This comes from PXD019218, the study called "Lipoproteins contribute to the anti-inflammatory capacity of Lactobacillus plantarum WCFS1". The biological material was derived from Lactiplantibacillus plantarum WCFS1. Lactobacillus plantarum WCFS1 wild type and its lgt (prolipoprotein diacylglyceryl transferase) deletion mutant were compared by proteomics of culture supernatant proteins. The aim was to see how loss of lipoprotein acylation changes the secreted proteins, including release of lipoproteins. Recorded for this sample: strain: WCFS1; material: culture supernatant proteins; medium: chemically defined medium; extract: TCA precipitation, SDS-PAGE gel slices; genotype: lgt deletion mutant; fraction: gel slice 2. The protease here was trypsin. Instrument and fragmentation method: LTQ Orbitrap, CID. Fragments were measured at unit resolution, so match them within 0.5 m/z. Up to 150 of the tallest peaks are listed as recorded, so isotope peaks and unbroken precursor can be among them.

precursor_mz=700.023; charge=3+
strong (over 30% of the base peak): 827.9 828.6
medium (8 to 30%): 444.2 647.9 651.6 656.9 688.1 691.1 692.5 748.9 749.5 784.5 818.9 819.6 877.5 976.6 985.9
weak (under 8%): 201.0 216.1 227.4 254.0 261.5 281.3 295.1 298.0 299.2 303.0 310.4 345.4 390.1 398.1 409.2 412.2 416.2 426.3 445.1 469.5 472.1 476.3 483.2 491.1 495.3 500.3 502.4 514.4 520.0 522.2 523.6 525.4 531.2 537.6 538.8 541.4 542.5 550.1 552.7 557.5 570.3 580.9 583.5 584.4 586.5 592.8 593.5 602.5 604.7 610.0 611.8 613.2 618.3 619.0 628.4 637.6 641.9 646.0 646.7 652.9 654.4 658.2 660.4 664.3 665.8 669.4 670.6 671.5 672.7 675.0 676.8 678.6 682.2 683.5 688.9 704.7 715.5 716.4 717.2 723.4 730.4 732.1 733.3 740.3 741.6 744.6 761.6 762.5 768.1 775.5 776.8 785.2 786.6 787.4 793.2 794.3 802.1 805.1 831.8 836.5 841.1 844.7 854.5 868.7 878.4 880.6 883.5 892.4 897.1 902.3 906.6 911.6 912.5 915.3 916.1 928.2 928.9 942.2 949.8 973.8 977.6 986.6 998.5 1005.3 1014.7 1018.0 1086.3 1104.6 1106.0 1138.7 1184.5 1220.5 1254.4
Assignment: AGDTVSAIAQAHNT[+27.9949]SVSAIEK - possible, 60% or AGDTVSAIAQAHNTS[+27.9949]VSAIEK - unlikely, 25%
Too few site-determining ions to place the modification firmly.
Protein: Extracellular transglycosylase (lp_0302, F9UTQ7); Location: 33-53; Protein's organism: Lactiplantibacillus plantarum
Fragment ions for the first candidate: a3 216.1 | b5 444.2 | b5 iso1 445.1 | b6 531.2 | y11^2 592.8 | y6-H2O 628.4 | y12-H2O^2 647.9 | y12^2 656.9 | y13^2 692.5 | y14^2 748.9 | y15^2 784.5 | b9 786.6 | b9 iso1 787.4 | y16-H2O^2 818.9 | y16^2 827.9 | y17^2 877.5 | y18^2 928.2 | y9 or b20^2 976.6 | y19^2 985.9